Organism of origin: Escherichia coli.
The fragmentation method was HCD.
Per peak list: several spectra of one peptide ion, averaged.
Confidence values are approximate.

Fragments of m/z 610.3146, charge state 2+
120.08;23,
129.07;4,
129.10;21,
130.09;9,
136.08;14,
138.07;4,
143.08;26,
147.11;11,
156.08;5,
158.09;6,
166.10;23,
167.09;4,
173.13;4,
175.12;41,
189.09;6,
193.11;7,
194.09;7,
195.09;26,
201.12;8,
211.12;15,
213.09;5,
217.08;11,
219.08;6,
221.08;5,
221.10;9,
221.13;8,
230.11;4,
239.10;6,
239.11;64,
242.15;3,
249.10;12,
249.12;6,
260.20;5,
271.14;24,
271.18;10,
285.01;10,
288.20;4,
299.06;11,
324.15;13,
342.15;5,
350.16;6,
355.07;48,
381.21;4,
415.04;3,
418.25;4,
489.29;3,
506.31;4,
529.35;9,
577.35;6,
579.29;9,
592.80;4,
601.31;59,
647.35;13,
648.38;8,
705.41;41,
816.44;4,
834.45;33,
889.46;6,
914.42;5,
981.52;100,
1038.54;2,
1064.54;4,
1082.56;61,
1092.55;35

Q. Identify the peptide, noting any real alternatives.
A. HTFEGAAAFLR [0.99]

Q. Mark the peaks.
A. 981.52 y9, 239.11 b2, 1082.56 y10, 601.31 p-18^2+, 705.41 y7, 175.12 y1, 834.45 y8, 143.08 internal AA, 271.14 internal GAAA, 120.08 imm F, 211.12 a2, 271.18 y2-17, 221.10 b2-18, 221.13 internal TF-28, 158.09 y1-17, 577.35 y5, 249.12 internal TF, 914.42 b9-18, 1064.54 y10-18, 506.31 y4, 288.20 y2, 129.07 internal GA, 816.44 y8-18, 418.25 y3-17, 489.29 y4-17

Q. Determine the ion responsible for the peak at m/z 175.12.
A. At m/z 175.12: y1, corresponding to the last residue (R), charge 1+.

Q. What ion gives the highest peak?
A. Peak at m/z 981.52, assigned y9: the last 9 residues (FEGAAAFLR), charge 1+.